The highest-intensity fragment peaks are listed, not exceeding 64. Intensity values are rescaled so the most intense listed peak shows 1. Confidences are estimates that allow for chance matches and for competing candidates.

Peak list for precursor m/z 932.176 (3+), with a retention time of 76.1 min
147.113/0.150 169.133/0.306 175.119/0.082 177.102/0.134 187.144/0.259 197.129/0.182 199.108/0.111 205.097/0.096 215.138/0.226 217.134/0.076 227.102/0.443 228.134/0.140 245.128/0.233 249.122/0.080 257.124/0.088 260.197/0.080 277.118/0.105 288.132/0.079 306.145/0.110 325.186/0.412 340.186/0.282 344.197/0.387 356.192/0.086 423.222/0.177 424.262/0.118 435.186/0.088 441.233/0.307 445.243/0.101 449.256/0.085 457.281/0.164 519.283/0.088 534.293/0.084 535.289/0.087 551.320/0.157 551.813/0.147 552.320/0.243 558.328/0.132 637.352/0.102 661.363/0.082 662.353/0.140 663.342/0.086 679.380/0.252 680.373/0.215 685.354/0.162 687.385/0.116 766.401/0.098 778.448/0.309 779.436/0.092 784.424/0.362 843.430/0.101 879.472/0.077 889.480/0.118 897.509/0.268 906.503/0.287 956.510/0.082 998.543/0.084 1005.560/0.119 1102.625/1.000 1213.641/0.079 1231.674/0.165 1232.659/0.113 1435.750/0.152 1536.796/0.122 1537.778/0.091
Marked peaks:
mz,ion
147.113,y1 +K
260.197,y2 +I
551.320,y4 +QY
679.380,y5 +Q
340.186,y5++
778.448,y6 +V
906.503,y7 +Q
1005.560,y8 +V
1102.625,y9 +P
551.813,y9++
1231.674,y10 +E
1435.750,y12 +GF
1536.796,y13 +T
215.138,b2 +LT
441.233,b4 +PE
998.543,b9
534.293,y4-NH3
662.353,y5-NH3
889.480,y7-NH3
445.243,y7-NH3++
1213.641,y10-H2O
197.129,b2-H2O
423.222,b4-H2O
637.352,b6-H2O
187.144,a2
177.102,internal GF-CO
199.108,internal TP
205.097,internal GF
217.134,internal PF-CO
227.102,internal PE
228.134,internal VQ
245.128,internal PF
249.122,internal FT
257.124,internal QQ
277.118,internal FE
288.132,internal FTG-H2O
306.145,internal FTG
325.186,internal PVQ
344.197,internal PFV
356.192,internal QVQ
435.186,internal TGFE
457.281,internal PFVL
680.373,internal PVQVQQ
685.354,internal PELTPF
Hits:
#1 LTPELTPFVLFTGFEPVQVQQYIK, probability 0.99
Calculated mass: 2793.4993 Da
Explained intensity: 75%
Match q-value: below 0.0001
Source protein: PAX-interacting protein 1 (PAXIP1, Q6ZW49)
Position in protein: 861-884
Measured neutral mass: 2793.506 Da
Order taken from the database: L1-T2, P3-E4, L5-V9, L10-F11, G13-F14, Q21-Y22

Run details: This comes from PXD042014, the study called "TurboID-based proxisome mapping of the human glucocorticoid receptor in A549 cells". Sampled organism(s): Homo sapiens. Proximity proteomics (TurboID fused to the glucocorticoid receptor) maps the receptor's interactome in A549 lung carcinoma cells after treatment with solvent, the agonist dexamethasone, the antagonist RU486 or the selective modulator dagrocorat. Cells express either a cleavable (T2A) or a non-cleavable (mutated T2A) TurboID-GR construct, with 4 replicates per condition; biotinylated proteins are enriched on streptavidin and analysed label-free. Experimental condition: strain: A549; material: cells; extract: streptavidin pull-down of biotinylated proteins. Protease for the digest: trypsin. Fragmentation by HCD; spectra measured on Q Exactive HF.